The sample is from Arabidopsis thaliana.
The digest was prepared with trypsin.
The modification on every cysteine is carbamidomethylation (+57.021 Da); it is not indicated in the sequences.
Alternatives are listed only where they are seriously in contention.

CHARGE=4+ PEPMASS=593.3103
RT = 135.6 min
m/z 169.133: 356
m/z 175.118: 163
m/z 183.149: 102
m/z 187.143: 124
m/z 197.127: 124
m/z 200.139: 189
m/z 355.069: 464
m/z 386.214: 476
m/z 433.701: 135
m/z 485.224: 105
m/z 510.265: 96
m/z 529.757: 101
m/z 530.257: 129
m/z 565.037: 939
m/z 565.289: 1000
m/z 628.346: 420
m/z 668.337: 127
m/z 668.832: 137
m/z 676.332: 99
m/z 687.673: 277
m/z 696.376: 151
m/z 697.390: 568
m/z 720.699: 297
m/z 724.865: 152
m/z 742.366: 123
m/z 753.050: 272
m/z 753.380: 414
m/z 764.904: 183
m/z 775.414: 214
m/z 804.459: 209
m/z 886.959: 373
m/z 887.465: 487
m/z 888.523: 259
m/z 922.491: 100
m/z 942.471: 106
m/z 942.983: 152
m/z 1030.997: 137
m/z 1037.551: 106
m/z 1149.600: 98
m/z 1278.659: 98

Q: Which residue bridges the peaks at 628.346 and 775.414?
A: The spacing of 147.068 matches phenylalanine (F), whose residue mass is 147.068.

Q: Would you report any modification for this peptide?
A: None to report.

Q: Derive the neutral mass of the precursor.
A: Multiplying (m/z − 1.00728) by 4 gives a neutral mass of 2369.212 Da.

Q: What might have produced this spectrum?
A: IPVCQPFHLELNFFNKPNR
How sure: 99%

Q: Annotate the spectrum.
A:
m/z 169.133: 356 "unknown"
m/z 175.118: 163 "y1"
m/z 183.149: 102 "a2"
m/z 187.143: 124 "unknown"
m/z 197.127: 124 "unknown"
m/z 200.139: 189 "unknown"
m/z 355.069: 464 "unknown"
m/z 386.214: 476 "y3"
m/z 433.701: 135 "unknown"
m/z 485.224: 105 "unknown"
m/z 510.265: 96 "y12(3+)"
m/z 529.757: 101 "unknown"
m/z 530.257: 129 "unknown"
m/z 565.037: 939 "y18(4+)"
m/z 565.289: 1000 "y18(4+) iso1"
m/z 628.346: 420 "y5"
m/z 668.337: 127 "unknown"
m/z 668.832: 137 "unknown"
m/z 676.332: 99 "unknown"
m/z 687.673: 277 "y16(3+)"
m/z 696.376: 151 "y11(2+)"
m/z 697.390: 568 "unknown"
m/z 720.699: 297 "y17(3+)"
m/z 724.865: 152 "b12(2+)"
m/z 742.366: 123 "unknown"
m/z 753.050: 272 "y18(3+)"
m/z 753.380: 414 "y18(3+) iso1"
m/z 764.904: 183 "y12(2+)"
m/z 775.414: 214 "y6"
m/z 804.459: 209 "unknown"
m/z 886.959: 373 "y14(2+)"
m/z 887.465: 487 "y14(2+) iso1"
m/z 888.523: 259 "unknown"
m/z 922.491: 100 "y7"
m/z 942.471: 106 "y15-NH3(2+)"
m/z 942.983: 152 "unknown"
m/z 1030.997: 137 "y16(2+)"
m/z 1037.551: 106 "unknown"
m/z 1149.600: 98 "y9"
m/z 1278.659: 98 "y10"